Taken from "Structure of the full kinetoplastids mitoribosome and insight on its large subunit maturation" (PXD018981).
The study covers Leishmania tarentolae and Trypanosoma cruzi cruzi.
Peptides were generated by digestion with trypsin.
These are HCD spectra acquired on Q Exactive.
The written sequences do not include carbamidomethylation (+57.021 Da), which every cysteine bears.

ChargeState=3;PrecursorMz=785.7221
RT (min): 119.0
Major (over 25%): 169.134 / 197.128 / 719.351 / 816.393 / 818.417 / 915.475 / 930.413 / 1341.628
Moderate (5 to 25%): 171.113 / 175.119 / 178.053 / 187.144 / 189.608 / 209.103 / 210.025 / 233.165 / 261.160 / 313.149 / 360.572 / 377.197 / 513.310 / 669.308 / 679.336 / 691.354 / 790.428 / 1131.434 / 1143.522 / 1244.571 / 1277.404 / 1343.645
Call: VPPLQGDAHVPTNVNFYEMAR [probable, 90%]
Calculated monoisotopic mass: 2354.1478 Da; Precursor mass error: -1.4 ppm; Share of listed intensity explained: 65%; Backbone bonds with an ion: 9 of 20; Protein: Enoyl-CoA hydratase/isomerase domain-containing protein (LtaPh_3633800, A0A640KUU3); Residues: 962-982; Protein's organism: Leishmania tarentolae; Observed mass: 2354.144 Da
Fragment assignments: y11 = 1341.628 | a2 = 169.134 | b2 = 197.128 | y14-NH3 2+ = 816.393 | b9 = 915.475 | y7 = 930.413 | y1 = 175.119 | y9 = 1143.522 | y5 = 669.308 | y10 = 1244.571 | AH internal = 209.103 | y3 = 377.197 | PTN internal = 313.149